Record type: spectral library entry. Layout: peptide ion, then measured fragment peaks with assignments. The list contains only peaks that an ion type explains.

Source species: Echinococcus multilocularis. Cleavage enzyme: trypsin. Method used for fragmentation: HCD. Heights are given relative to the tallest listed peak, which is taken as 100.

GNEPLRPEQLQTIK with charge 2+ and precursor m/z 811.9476
129.102=100.00 (y_1-H2O)
130.086=51.28 (y_1-NH3)
147.113=78.70 (y_1)
172.072=34.95 (b_2)
260.197=33.53 (y_2)
361.245=33.78 (y_3)
667.356=31.24 (b_6)
673.346=27.20 (b_12-H2O 2+)
893.434=62.53 (b_8)
1021.499=35.83 (b_9)
1134.582=49.26 (b_10)
1262.650=34.65 (b_11)
1363.692=27.35 (b_12)
Confidence in the match: strong

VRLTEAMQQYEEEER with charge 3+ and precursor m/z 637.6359
136.076=43.82 (imm. Y)
175.119=38.77 (y_1)
215.139=10.36 (int(LT))
260.105=12.03 (int(MQ))
304.161=30.13 (y_2)
433.205=18.26 (y_3)
562.246=35.52 (y_4)
599.352=38.26 (b_5)
642.399=15.80 (a_6)
670.388=100.00 (b_6)
673.282=12.22 (y_5-H2O)
691.288=50.34 (y_5)
773.437=29.79 (a_7)
801.430=52.49 (b_7)
854.354=75.93 (y_6)
929.489=19.75 (b_8)
965.387=17.36 (y_7-NH3)
982.413=27.12 (y_7)
1057.557=15.03 (b_9)
1093.445=11.46 (y_8-NH3)
Confidence in the match: very strong

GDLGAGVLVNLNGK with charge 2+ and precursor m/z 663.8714
129.102=100.00 (y_1-H2O)
130.087=21.32 (y_1-NH3)
147.113=31.06 (y_1)
318.178=35.78 (y_3)
431.264=22.68 (y_4)
545.303=44.15 (y_5)
644.372=32.17 (y_6)
757.457=42.00 (y_7)
913.548=35.83 (y_9)
Confidence in the match: very strong

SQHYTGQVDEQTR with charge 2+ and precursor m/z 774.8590
110.072=81.20 (imm. H)
175.119=18.53 (y_1)
216.098=8.84 (b_2)
273.135=25.22 (int(HY-CO))
301.130=39.55 (int(HY))
335.146=47.58 (b_3-H2O)
353.157=67.29 (b_3)
404.228=10.81 (y_3)
488.226=8.90 (a_4)
516.221=15.23 (b_4)
533.267=39.43 (y_4)
617.270=6.60 (b_5)
648.295=11.99 (y_5)
658.304=14.07 (y_11-H2O 2+)
667.311=34.08 (y_11 2+)
747.366=18.24 (y_6)
875.422=7.71 (y_7)
932.444=38.96 (y_8)
1033.489=100.00 (y_9)
1196.554=65.87 (y_10)
1333.605=12.65 (y_11)
Confidence in the match: very strong